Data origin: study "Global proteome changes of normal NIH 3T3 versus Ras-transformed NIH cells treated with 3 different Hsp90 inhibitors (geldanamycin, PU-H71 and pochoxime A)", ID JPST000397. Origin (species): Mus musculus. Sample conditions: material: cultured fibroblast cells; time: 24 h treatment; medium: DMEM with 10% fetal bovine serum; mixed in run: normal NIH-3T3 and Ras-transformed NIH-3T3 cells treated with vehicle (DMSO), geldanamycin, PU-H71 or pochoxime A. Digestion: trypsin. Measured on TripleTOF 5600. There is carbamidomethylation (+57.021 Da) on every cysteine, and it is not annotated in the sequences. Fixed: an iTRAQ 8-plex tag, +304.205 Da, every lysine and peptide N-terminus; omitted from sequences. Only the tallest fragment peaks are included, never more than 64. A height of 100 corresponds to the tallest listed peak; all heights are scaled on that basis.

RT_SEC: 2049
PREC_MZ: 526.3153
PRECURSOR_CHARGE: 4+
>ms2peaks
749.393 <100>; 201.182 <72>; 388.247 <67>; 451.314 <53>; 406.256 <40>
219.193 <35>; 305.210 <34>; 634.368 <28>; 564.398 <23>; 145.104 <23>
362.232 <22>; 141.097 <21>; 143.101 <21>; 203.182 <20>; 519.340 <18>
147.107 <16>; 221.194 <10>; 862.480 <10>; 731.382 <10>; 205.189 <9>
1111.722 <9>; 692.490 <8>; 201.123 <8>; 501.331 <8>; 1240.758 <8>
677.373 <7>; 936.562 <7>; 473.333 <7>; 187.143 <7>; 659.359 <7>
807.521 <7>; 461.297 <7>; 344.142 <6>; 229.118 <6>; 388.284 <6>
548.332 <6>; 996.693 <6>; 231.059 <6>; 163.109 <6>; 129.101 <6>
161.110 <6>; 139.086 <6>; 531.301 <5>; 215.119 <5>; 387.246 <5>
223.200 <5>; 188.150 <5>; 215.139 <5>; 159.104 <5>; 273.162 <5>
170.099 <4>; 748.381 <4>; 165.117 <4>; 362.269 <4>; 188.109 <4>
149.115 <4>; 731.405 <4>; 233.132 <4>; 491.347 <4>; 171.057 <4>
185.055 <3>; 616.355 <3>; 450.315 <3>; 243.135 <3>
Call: TIDDLEDKLK (prob. 0.99)
Formula: C72[13C]21H160N21[15N]3O29
Explained intensity: 43%
Cleavages seen: 9 of 9
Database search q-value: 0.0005
Measured neutral mass: 2101.232 Da
Order taken from the database: none
Matched peaks: 749.393 b4 | 451.314 y1 | 406.256 b1 | 305.210 whole tag | 634.368 b3 | 564.398 y2 | 519.340 b2 | 862.480 b5 | 731.382 b4-H2O | 1111.722 y4 | 501.331 b2-H2O | 1240.758 y5 | 677.373 internal EDK | 659.359 internal EDK-H2O | 344.142 internal IDD | 996.693 y3 | 491.347 a2 | 616.355 b3-H2O